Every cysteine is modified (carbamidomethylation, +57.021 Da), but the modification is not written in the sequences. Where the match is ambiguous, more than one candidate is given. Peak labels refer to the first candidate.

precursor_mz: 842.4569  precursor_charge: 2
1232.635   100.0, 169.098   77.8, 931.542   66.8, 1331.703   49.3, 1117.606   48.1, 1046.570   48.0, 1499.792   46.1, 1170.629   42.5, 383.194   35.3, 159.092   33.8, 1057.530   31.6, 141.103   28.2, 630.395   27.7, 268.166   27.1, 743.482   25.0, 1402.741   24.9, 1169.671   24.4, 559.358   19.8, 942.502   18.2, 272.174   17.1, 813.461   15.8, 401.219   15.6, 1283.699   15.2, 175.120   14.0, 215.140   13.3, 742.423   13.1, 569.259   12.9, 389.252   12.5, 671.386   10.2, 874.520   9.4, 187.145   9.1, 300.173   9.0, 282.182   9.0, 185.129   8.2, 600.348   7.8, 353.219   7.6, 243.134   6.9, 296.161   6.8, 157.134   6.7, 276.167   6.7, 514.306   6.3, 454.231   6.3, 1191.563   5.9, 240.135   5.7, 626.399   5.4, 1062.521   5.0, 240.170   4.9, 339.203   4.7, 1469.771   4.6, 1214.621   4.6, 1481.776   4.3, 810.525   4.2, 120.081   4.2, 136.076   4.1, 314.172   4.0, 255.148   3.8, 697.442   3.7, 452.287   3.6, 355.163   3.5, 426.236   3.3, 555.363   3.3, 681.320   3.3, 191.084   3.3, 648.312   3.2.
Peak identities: y1 +R at 175.120, y2 +T at 276.167, y3 +L at 389.252, y5 +GI at 559.358, y6 +A at 630.395, y7 +L at 743.482, y8 +M at 874.520, y9 +G at 931.542, y10 +D at 1046.570, y11 +A at 1117.606, y12 +D at 1232.635, y13 +V at 1331.703, y14 +A at 1402.741, y15 +P at 1499.792, b2 +LA at 185.129, b3 +P at 282.182, b4 +A at 353.219, b5 +V at 452.287, y12-18 at 1214.621, y15-18 at 1481.776, a2 at 157.134, int(AP-28) at 141.103, int(AP) at 169.098, int(LT-28) at 187.145, int(LT) at 215.140, int(APA) at 240.135, int(PAV) at 268.166, int(APAV) at 339.203, int(PAVD) at 383.194, int(PAVDA) at 454.231, int(PAVDAD) at 569.259
Plausible peptides:
* LAPAVDADGMLAGILTR	99%
Modified residues: none
Molecular formula: C73H126N20O23S
Explained intensity: 69%
Cleavages seen: 14 of 16
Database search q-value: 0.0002
Source protein: GMP reductase (guaB3, A0ABY3ZAC7)
Protein positions: 180-196
Species: Streptomyces rimosus
Residues the ladder does not order: L1-A2, G13-I14

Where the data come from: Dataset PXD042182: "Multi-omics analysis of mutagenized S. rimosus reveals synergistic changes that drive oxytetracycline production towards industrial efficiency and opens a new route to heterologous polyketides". Sample organism: Streptomyces rimosus subsp. rimosus. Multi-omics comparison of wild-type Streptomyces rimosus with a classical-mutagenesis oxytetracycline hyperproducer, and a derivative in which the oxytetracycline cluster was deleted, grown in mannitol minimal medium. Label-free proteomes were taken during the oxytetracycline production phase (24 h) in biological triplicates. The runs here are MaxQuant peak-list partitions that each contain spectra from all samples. Conditions of this sample: material: cells. Proteins were proteolysed with trypsin. Instrument = Q Exactive HF. Fragments with a clear isotope pattern were recalculated as singly charged ions.